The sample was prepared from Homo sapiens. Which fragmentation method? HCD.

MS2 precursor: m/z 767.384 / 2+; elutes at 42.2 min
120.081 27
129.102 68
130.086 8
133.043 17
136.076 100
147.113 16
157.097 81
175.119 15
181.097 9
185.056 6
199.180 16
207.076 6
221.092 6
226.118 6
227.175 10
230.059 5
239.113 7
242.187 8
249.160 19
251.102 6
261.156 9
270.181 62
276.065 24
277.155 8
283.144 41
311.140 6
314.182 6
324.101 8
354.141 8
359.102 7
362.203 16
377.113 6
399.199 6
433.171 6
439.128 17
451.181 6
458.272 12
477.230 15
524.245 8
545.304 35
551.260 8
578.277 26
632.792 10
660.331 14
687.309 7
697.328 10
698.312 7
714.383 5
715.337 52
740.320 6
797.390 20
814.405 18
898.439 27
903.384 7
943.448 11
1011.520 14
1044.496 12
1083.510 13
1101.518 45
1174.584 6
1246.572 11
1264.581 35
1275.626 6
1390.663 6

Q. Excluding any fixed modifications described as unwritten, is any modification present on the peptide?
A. Yes, it has carbamylation on the N-terminus.

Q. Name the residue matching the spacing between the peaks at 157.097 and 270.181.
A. Gap of 113.084 observed, consistent with residue mass 113.084 for leucine or isoleucine (L/I).

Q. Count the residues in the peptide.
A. A total of 13 residues.

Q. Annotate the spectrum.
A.
* 147.113 = y1
* 261.156 = y2
* 362.203 = y3
* 477.230 = y4
* 578.277 = y5
* 715.337 = y6
* 814.405 = y7
* 943.448 = y8
* 1044.496 = y9
* 1101.518 = y10
* 551.260 = y10++
* 1264.581 = y11
* 632.792 = y11++
* 157.097 = b1
* 270.181 = b2
* 130.086 = y1-NH3
* 697.328 = y6-H2O
* 698.312 = y6-NH3
* 1083.510 = y10-H2O
* 1246.572 = y11-H2O
* 129.102 = a1
* 242.187 = a2
* 221.092 = internal YG
* 239.113 = internal HT
* 249.160 = internal LY-CO
* 277.155 = internal LY
* 354.141 = internal HTD
* 451.181 = internal YGTE
* 136.076 = imm. Y

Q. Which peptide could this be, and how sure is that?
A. [Carbamyl]-LLYGTEVHTDTNK - 99%

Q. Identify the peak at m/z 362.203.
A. The peak at m/z 362.203 is the ion y3, which here means the last 3 residues (TNK), charge 1+.